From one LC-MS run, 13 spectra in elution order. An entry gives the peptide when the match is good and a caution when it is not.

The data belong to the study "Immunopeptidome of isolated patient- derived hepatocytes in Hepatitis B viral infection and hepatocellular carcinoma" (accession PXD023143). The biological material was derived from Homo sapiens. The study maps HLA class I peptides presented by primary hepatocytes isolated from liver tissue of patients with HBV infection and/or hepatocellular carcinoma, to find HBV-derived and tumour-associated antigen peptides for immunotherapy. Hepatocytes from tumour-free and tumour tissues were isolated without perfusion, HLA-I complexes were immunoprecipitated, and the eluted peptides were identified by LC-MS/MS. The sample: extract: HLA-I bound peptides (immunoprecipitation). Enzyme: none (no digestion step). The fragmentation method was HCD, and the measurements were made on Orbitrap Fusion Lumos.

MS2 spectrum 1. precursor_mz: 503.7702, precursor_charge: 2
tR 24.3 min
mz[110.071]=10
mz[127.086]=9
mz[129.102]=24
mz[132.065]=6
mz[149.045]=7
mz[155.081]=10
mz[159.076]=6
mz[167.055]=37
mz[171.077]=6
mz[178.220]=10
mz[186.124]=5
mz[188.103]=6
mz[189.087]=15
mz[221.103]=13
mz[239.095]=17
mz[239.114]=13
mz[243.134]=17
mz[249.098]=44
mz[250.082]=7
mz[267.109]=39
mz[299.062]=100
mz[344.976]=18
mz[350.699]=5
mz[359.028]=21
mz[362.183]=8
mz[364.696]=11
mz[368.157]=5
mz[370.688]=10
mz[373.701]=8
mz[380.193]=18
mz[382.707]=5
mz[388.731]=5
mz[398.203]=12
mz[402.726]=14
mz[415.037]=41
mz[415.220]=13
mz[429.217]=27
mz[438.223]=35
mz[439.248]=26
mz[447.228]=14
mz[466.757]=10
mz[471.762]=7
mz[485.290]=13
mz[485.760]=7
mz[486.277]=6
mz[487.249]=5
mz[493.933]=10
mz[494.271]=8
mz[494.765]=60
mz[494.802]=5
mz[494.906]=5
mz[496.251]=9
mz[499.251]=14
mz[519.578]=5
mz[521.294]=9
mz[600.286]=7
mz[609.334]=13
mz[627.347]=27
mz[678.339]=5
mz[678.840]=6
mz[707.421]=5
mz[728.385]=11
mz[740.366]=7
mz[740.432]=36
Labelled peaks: y3 +HEL 398.20; y4 +T 499.25; y5 +K 627.35; y6 +I 740.43; y7 2+ +H 439.25; b2 +EH 267.11; b3 +I 380.19; b5 +KT 609.33; b6 2+ +H 373.70; b7 2+ +E 438.22; y2-H2O 243.13; b2-H2O 249.10; b3-H2O 362.18; b6-H2O 728.39; b6-H2O 2+ 364.70; b7-H2O 2+ 429.22; a2 239.11; p-H2O 2+ 494.77; internal-THE 368.16; internal-KTHE 496.25; immonium H 110.07
Peptide candidates:
1) EHIKTHEL (prob. 99%)
Calculated monoisotopic mass: 1005.5243 Da
Order not shown by the fragments: none

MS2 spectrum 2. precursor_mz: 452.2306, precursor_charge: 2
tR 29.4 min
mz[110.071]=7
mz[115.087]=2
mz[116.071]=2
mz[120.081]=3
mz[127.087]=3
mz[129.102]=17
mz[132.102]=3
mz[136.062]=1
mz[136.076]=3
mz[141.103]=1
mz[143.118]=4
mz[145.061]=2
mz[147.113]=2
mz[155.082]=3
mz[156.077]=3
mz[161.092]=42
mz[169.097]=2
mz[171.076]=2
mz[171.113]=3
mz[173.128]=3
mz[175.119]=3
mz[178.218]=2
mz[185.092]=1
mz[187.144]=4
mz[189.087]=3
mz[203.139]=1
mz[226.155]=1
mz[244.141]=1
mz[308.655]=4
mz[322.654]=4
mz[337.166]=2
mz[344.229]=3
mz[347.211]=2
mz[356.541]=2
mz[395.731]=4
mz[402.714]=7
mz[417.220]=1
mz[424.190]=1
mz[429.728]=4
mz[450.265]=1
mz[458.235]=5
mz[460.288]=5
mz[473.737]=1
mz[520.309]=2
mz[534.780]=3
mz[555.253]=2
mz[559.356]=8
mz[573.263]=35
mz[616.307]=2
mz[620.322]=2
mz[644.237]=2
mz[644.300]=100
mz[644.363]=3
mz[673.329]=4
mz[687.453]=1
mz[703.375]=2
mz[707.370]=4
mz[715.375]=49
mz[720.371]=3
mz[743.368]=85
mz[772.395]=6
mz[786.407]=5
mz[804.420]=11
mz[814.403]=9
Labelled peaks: y2 +AA 161.09; b2 +SR 244.14; b4 +VD 458.24; b5 +D 573.26; b6 +A 644.30; b6 2+ 322.65; b7 +V 743.37; b8 +A 814.40; b5-H2O 555.25; a6 616.31; a7 715.38; a8 786.41; internal-AV-CO 143.12; internal-AV 171.11
Peptide candidates:
1) SRVDDAVAA (prob. 95%)
Calculated monoisotopic mass: 902.4458 Da
Order not shown by the fragments: S1-R2, V3-D4

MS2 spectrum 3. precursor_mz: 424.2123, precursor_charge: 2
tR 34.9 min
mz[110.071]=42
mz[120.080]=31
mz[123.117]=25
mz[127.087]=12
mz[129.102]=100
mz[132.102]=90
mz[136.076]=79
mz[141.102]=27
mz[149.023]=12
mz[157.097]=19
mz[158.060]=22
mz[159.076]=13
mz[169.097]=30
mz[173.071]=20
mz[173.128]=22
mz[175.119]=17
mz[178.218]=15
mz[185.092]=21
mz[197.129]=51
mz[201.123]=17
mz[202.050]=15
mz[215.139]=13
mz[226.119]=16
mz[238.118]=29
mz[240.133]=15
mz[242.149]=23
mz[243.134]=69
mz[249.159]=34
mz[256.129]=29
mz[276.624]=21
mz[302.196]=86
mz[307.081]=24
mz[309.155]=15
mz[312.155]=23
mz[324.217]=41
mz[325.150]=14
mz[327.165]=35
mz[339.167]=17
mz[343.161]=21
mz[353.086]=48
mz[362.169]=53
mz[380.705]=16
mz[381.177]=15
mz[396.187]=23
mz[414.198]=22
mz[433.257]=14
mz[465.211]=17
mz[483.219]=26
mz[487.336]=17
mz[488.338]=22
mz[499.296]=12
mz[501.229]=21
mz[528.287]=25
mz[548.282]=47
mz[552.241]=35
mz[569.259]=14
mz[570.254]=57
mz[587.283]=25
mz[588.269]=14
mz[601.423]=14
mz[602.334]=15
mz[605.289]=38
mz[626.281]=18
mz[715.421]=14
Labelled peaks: y1 +L 132.10; b2 +AP 169.10; b3 +S 256.13; b4 +A 327.17; b5 +S 414.20; b6 +S 501.23; y2-H2O 242.15; y2-NH3 243.13; b3-H2O 238.12; b4-H2O 309.16; b5-H2O 396.19; b6-H2O 483.22; b7-H2O 570.25; a2 141.10; internal-PSAS 343.16
Peptide candidates:
1) APSASSSQL (prob. 98%)
Calculated monoisotopic mass: 846.4083 Da
Order not shown by the fragments: A1-P2, S7-Q8

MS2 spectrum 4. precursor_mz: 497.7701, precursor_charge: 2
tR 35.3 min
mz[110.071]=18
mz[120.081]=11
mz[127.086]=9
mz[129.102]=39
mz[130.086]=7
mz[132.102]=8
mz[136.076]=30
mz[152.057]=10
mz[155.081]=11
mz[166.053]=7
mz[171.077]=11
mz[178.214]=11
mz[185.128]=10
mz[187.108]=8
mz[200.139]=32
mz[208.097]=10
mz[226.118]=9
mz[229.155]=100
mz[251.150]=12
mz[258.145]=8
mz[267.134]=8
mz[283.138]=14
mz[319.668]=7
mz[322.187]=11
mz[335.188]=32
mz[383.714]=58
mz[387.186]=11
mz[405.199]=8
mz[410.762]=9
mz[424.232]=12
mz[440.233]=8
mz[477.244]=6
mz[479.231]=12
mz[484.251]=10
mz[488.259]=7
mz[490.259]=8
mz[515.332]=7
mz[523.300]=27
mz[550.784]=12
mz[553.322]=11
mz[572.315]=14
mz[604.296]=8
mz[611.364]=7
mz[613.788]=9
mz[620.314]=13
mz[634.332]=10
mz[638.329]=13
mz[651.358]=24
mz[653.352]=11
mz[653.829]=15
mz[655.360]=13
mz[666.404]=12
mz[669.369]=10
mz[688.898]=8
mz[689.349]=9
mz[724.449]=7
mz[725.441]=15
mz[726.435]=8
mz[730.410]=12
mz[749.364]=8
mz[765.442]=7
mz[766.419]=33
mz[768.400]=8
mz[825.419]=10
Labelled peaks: y1 +L 132.10; y2 +P 229.16; b2 +LH 251.15; b3 +A 322.19; b6 +TSQ 638.33; b6 2+ 319.67; b6-H2O 620.31; b7-NH3 749.36; immonium H 110.07
Peptide candidates:
1) LHATSQQPL (prob. 90%)
Calculated monoisotopic mass: 993.5243 Da
Order not shown by the fragments: L1-H2, T4-Q6

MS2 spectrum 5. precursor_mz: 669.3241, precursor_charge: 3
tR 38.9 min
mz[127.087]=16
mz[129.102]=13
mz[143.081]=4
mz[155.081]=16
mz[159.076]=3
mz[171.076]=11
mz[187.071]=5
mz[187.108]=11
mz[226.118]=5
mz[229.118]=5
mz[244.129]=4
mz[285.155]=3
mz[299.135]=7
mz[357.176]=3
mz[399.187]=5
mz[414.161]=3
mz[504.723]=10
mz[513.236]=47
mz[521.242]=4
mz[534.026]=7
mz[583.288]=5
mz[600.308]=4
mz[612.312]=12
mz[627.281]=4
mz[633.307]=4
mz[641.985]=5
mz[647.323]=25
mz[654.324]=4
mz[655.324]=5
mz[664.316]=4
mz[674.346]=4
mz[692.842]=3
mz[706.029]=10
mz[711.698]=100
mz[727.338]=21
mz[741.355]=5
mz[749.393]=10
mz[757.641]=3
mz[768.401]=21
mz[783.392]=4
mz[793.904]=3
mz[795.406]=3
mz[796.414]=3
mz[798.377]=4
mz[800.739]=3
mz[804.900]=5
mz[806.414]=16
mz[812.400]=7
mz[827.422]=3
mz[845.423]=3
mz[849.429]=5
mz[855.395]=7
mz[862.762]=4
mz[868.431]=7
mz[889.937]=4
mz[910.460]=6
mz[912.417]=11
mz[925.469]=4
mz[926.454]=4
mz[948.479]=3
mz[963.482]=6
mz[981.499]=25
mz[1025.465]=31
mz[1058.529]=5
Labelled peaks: -
Peptide candidates: not identified

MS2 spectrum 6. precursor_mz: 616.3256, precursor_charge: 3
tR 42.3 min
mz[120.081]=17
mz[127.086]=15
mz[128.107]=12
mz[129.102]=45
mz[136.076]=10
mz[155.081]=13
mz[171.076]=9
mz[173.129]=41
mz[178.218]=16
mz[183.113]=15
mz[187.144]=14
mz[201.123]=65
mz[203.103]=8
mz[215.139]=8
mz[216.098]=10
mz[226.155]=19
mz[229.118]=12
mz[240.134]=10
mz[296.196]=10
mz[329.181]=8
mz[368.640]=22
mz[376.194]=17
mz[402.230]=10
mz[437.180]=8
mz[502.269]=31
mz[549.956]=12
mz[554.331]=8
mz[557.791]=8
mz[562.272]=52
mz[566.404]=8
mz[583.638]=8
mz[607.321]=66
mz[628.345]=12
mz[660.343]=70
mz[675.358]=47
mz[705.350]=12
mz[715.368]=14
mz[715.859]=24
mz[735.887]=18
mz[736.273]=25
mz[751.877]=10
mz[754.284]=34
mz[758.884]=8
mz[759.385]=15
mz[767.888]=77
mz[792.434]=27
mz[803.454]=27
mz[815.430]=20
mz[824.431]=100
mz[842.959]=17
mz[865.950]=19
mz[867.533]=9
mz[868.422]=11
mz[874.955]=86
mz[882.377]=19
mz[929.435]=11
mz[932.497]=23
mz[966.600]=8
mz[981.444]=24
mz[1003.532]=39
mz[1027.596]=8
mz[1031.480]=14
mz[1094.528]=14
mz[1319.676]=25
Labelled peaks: -
Peptide candidates: not identified

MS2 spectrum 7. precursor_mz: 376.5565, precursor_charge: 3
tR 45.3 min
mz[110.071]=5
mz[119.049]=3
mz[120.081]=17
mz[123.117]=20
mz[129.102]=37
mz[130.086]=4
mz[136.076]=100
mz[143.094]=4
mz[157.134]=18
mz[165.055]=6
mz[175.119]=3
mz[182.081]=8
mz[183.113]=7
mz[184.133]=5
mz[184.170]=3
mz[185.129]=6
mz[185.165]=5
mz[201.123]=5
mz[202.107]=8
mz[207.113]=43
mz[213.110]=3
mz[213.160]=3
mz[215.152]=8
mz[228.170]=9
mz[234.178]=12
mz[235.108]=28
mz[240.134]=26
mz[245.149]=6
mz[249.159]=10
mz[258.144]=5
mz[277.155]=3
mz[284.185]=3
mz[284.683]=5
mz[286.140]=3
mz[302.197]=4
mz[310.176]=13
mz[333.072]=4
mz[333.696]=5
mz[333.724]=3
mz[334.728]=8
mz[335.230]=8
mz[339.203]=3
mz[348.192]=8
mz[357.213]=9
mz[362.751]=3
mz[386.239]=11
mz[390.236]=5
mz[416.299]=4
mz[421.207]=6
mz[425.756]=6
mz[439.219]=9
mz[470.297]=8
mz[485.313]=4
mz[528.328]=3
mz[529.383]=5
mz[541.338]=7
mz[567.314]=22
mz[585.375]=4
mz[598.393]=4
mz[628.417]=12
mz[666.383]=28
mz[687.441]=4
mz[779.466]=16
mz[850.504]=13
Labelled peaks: -
Peptide candidates: not identified

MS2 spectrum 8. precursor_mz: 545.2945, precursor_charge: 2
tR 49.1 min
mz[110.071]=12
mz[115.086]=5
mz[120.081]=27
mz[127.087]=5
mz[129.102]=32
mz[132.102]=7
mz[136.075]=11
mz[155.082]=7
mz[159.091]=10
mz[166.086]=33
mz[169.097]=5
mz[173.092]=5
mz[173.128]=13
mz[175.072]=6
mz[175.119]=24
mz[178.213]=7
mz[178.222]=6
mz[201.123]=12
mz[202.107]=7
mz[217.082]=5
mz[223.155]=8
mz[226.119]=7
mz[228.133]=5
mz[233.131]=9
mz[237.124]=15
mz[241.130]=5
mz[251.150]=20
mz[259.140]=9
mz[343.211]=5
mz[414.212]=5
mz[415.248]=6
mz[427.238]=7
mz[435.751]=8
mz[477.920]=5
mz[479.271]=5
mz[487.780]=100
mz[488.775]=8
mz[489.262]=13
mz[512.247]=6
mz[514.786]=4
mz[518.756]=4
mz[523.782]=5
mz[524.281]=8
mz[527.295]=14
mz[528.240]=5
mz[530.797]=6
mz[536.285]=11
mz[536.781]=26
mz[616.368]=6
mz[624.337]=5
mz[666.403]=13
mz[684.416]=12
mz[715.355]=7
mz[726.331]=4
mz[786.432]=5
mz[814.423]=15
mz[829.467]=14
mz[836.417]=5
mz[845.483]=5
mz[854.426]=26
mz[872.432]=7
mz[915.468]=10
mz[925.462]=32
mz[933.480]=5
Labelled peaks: -
Peptide candidates: no reliable match

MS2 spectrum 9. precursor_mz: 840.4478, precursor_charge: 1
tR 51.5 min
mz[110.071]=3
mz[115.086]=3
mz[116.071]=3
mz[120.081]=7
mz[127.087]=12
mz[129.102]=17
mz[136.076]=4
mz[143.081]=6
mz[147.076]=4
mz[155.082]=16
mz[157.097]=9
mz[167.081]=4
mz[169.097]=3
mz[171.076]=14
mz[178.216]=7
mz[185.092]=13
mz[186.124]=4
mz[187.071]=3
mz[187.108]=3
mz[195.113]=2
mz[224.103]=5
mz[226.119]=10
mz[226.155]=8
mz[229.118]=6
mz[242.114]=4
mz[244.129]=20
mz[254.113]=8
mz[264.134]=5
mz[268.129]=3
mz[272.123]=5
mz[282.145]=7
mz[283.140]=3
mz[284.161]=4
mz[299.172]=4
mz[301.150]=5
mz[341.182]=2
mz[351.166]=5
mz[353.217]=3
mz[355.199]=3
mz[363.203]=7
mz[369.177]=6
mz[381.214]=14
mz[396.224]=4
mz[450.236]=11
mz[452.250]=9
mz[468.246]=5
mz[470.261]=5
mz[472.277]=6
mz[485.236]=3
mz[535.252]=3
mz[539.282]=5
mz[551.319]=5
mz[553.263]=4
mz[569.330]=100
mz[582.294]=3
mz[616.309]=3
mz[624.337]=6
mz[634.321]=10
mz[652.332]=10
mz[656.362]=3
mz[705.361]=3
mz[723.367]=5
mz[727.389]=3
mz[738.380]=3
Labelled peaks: y5 472.28; y6 +P 569.33; y7 +S 656.36; b2 +SP 185.09; b3 +S 272.12; b4 +P 369.18; b6 +PS 553.26; b7 +V 652.33; b8 +A 723.37; y6-H2O 551.32; b4-H2O 351.17; b6-H2O 535.25; b7-H2O 634.32; b8-H2O 705.36; a2 157.10; a3 244.13; a4 341.18; a7 624.34; internal-SV-H2O 169.10; internal-SV 187.11; internal-PP 195.11; internal-PSP-H2O 264.13; internal-PSP 282.15; internal-PSV 284.16; internal-PSVA 355.20; internal-PPSV 381.21; internal-PPSVA 452.25
Peptide candidates:
1) SPSPPSVAV (prob. 95%)
Calculated monoisotopic mass: 839.4389 Da
Order not shown by the fragments: S1-P2, P5-S6

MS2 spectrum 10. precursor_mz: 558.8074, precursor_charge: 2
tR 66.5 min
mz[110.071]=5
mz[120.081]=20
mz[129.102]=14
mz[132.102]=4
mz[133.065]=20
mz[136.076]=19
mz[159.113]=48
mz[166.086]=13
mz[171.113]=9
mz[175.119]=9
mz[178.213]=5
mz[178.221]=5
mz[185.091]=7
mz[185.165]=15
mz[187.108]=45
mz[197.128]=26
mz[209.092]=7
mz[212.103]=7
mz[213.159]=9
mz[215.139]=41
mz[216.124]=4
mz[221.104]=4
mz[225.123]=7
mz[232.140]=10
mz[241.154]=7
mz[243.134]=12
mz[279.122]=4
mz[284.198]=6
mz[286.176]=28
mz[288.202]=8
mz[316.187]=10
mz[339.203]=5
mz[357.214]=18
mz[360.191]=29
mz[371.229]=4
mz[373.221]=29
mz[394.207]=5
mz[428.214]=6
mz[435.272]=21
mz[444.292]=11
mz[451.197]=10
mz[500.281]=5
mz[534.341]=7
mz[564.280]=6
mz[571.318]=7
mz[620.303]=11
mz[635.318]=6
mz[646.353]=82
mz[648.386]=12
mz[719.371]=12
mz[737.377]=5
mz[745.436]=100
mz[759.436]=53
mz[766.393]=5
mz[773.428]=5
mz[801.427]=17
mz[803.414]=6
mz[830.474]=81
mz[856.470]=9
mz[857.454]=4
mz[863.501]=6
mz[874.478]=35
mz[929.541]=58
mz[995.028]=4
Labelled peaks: y1 +R 175.12; y2 +L 288.20; y3 +F 435.27; y4 +V 534.34; y5 +N 648.39; y6 +P 745.44; y6 2+ 373.22; y7 +E 874.48; b2 +EI 243.13; y7-H2O 856.47; y7-NH3 857.45; b2-H2O 225.12; a2 215.14; immonium F 120.08
Peptide candidates:
1) EIEPNVFLR (prob. 99%)
Calculated monoisotopic mass: 1115.5975 Da
Order not shown by the fragments: E1-I2

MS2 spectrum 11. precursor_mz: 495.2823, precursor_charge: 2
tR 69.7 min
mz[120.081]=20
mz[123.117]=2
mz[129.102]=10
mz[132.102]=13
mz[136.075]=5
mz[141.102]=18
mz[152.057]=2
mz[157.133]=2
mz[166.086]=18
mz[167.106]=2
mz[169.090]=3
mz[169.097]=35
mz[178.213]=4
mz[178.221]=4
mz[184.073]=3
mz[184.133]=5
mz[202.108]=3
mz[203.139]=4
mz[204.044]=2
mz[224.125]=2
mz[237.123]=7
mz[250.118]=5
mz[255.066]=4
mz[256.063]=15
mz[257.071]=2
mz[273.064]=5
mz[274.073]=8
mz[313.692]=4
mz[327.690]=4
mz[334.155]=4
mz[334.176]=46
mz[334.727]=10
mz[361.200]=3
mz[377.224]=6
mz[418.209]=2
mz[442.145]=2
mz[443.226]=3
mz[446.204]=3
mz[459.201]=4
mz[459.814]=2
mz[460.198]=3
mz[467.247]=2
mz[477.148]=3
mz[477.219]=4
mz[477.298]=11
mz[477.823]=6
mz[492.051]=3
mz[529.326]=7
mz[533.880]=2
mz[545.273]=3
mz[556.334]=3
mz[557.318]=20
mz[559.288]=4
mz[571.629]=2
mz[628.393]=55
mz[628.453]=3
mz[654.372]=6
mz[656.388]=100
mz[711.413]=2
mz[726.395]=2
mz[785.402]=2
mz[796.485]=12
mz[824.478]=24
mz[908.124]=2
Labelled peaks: y1 +F 166.09; y2 +A 237.12; y3 +P 334.18; b3 +FRG 361.20; b5 +PV 557.32; b6 +V 656.39; b7 2+ +P 377.22; b8 +A 824.48; a5 529.33; a6 628.39; a8 796.49; internal-PA-CO 141.10; internal-PA 169.10; immonium F 120.08
Peptide candidates:
1) FRGPVVPAF (prob. 90%)
Calculated monoisotopic mass: 988.5494 Da
Order not shown by the fragments: F1-G3, P4-V5

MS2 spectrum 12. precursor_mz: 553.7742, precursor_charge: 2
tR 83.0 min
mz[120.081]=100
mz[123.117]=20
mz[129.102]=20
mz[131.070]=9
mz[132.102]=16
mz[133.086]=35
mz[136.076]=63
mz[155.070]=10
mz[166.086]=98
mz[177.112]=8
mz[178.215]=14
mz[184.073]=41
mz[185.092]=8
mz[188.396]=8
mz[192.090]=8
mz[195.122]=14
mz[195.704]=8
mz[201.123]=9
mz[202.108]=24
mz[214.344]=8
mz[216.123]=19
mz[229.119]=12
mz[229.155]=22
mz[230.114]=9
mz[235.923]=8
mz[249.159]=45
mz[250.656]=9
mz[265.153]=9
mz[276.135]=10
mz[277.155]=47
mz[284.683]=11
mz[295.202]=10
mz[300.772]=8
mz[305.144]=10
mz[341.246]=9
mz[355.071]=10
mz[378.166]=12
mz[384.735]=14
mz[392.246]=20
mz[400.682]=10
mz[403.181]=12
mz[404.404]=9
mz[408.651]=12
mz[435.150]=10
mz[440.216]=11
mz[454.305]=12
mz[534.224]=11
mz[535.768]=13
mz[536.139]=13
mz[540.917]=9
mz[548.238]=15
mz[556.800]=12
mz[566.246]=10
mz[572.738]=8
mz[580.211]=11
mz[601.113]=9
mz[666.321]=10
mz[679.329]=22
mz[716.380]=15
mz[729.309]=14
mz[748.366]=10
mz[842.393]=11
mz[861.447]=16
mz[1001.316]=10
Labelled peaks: y1 +F 166.09; y2 +V 265.15; b2 +LY 277.16; b5 +SDS 566.25; b6 +Y 729.31; b7 +L 842.39; b5-H2O 548.24; a2 249.16; immonium F 120.08; immonium Y 136.08
Peptide candidates:
1) LYSDSYLVF (prob. 70%)
2) IYISSDYVF (prob. 15%)
More than one sequence is compatible with the scan.

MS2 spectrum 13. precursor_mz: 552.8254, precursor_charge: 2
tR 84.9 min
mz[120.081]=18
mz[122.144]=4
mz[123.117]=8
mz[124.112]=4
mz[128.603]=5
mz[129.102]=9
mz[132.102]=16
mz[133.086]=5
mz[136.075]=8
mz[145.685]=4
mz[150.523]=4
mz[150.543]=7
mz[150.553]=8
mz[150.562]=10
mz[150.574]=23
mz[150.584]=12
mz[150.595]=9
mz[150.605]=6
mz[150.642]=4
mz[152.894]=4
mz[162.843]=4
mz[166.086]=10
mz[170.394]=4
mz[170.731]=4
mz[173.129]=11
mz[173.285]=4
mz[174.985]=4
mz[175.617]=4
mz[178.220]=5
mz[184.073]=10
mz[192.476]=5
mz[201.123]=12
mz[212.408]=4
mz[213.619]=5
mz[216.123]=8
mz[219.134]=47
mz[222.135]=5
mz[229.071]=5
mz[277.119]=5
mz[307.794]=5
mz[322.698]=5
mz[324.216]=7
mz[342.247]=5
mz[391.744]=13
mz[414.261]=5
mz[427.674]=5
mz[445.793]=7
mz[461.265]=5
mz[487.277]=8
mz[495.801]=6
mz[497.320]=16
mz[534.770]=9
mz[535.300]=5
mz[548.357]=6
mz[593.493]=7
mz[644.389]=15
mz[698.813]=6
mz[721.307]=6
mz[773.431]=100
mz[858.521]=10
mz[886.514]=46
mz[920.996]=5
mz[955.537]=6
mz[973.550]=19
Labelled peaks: y1 +L 132.10; y2 +S 219.13; y4 +EI 461.27; b4 497.32; b5 +F 644.39; b5 2+ 322.70; b6 +E 773.43; b7 +I 886.51; b8 +S 973.55; b8 2+ 487.28; y2-H2O 201.12; b8-H2O 955.54; a7 858.52; internal-FE 277.12; immonium F 120.08
Peptide candidates:
1) RVQLFEISL (prob. 95%)
Calculated monoisotopic mass: 1103.6339 Da
Order not shown by the fragments: R1-L4